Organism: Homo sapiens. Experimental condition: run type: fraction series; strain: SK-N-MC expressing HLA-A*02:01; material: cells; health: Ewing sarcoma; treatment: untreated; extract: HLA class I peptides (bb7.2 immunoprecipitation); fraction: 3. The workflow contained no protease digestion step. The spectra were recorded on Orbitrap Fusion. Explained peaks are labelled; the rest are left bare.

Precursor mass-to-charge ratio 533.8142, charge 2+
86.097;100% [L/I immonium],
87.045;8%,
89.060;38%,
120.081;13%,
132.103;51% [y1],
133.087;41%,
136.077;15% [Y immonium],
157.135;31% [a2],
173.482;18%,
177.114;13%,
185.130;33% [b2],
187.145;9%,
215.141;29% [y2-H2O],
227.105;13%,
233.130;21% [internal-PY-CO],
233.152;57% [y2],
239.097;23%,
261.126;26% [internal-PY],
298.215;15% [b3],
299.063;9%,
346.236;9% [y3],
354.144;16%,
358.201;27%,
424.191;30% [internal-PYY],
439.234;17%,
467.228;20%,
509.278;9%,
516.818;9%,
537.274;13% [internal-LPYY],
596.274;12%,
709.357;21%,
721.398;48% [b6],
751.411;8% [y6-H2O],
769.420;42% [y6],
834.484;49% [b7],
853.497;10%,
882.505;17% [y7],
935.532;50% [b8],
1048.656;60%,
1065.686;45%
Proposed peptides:
1. AILPYYITL, 90%
2. ALLEFFITL, 5%
Different peptides fit this precursor.
Mods: none | Formula: C54H83N9O13 | Precursor error: +2.6 ppm | Explained intensity: 60% | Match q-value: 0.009 | From protein: Voltage-gated potassium channel regulatory subunit KCNG1 (KCNG1, Q9UIX4)